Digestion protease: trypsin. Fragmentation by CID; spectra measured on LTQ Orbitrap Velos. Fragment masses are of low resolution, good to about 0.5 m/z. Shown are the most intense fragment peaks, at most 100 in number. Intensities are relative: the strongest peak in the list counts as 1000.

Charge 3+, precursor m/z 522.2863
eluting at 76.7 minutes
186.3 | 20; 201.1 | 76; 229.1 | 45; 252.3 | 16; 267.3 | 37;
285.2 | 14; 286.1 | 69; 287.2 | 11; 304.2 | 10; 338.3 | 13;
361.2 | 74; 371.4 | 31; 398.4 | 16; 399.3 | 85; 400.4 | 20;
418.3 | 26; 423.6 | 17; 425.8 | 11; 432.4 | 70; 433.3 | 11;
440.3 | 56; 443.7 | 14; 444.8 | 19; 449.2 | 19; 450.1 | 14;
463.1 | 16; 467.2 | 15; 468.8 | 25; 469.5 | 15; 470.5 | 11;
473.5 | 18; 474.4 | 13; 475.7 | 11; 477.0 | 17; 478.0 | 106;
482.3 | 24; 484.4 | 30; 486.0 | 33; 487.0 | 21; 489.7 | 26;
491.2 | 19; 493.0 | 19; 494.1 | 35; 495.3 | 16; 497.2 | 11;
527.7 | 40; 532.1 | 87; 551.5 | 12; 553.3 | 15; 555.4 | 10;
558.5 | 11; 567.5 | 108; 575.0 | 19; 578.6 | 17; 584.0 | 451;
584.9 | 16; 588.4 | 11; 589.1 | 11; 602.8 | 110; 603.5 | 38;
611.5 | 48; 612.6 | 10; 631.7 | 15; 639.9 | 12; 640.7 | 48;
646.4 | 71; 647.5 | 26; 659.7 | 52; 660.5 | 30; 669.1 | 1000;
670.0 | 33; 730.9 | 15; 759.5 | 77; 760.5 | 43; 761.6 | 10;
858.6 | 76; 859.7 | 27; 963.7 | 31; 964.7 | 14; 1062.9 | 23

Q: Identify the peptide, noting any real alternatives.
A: DIGLIVGHTGVAAGER
Conf.: 99%

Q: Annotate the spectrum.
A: 229.1 b2 | 286.1 b3 | 361.2 y3 | 399.3 b4 | 400.4 b4+i | 432.4 y4 | 433.3 y4+i | 478.0 y10^2 | 482.3 b10^2 | 527.7 y11^2 | 532.1 b11^2 | 567.5 b12^2 | 584.0 y12^2 | 602.8 b13^2 | 611.5 b6 | 612.6 b6+i | 640.7 y13^2 | 669.1 y14^2 | 963.7 b10 | 964.7 b10+i | 1062.9 b11